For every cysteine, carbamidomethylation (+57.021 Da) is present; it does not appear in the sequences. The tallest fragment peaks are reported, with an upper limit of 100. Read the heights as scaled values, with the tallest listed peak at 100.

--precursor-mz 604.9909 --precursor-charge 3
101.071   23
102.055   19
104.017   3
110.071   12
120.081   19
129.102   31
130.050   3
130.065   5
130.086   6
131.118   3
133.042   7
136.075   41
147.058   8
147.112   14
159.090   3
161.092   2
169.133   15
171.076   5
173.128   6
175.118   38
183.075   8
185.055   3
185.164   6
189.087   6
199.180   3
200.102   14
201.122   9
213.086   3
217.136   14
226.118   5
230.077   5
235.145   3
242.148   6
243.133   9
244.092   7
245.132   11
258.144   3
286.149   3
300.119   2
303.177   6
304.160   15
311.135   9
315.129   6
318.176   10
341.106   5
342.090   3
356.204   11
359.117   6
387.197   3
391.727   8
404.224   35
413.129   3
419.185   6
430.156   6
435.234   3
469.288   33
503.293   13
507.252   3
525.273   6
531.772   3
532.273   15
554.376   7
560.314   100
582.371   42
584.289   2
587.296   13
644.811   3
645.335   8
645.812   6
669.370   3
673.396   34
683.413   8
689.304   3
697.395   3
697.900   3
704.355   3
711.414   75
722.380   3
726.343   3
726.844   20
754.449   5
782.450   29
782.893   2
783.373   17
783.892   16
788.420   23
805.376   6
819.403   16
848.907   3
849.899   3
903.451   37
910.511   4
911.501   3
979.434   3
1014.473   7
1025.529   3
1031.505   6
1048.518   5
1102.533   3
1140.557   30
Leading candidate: RQALLEAQDDLGVTQR
Certainty: confident
Other possibilities: n/a
Modified residues: none | Molecular formula: C75H129N25O27 | Monoisotopic mass: 1811.9490 Da | Precursor error: +1.0 ppm | Backbone bonds with an ion: 13 of 15 | Protein match: Dynein axonemal heavy chain 1 (DNAH1, Q9P2D7) | Residues: 3057-3072 | Measured neutral mass: 1811.951 Da | Order not shown by the fragments: R1-A3
Assigned peaks: 101.071 = imm Q, 102.055 = imm E, 173.128 = VT-CO internal, 175.118 = y1, 200.102 = QA internal, 201.122 = VT internal, 235.145 = b4++, 243.133 = LE internal, 244.092 = QD internal, 258.144 = GVT internal, 286.149 = y2-NH3, 303.177 = y2, 315.129 = AQD internal, 356.204 = b3, 359.117 = QDD internal, 387.197 = y3-NH3, 391.727 = b7++, 404.224 = y3, 430.156 = AQDD internal, 469.288 = b4, 503.293 = y4, 507.252 = y9-H2O++, 554.376 = a5, 560.314 = y5, 582.371 = b5, 673.396 = y6, 683.413 = a6, 711.414 = b6, 782.450 = b7, 788.420 = y7, 903.451 = y8, 910.511 = b8, 1014.473 = y9-NH3, 1025.529 = b9, 1031.505 = y9, 1140.557 = b10

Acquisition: The sample was prepared from Homo sapiens. Experimental condition: material: ejaculated spermatozoa. The protein sample was treated with trypsin for digestion. Fragmentation was carried out by HCD.